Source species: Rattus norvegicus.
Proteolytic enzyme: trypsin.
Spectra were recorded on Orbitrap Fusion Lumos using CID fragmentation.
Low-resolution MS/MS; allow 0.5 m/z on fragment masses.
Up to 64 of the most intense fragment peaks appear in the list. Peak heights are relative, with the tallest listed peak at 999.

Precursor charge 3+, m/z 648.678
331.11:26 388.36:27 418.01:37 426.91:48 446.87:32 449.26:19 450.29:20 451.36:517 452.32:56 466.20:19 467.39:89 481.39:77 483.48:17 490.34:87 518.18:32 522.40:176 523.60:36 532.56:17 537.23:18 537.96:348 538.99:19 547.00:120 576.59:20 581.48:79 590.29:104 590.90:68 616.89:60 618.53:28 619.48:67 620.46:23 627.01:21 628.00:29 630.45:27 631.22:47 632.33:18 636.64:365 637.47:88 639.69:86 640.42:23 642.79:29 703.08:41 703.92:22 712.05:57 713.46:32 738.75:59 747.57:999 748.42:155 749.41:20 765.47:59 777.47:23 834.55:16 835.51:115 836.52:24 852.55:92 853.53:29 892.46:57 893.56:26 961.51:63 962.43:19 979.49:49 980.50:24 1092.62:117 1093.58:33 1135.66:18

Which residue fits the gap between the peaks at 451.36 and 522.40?
The distance between the peaks is 71.04, which fits the residue mass of alanine (A), 71.04.

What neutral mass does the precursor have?
Result 1943.012 Da; calc: (m/z − 1.00728) × 3.

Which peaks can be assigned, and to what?
- 451.36: y1
- 522.40: y2
- 636.64: y3
- 765.47: y4
- 852.55: y5
- 777.47: b4
- 892.46: b5
- 979.49: b6
- 490.34: b6²⁺
- 1092.62: b7
- 547.00: b7²⁺
- 590.29: b8²⁺
- 712.05: b10²⁺
- 747.57: b11²⁺
- 835.51: y5-NH3
- 961.51: b6-H2O
- 537.96: b7-H2O²⁺
- 639.69: y9-H2O²⁺ or y9-NH3²⁺
- 452.32: y1 iso1
- 637.47: y3 iso1
- 836.52: y5-NH3 iso1
- 853.53: y5 iso1
- 893.56: b5 iso1
- 980.50: b6 iso1
- 1093.58: b7 iso1

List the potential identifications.
(+304.21)-SQEQDSLSENAK(+304.21)
Confidence: 99%

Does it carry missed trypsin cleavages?
No, none.

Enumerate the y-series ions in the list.
y1, y2, y3, y4 and y5.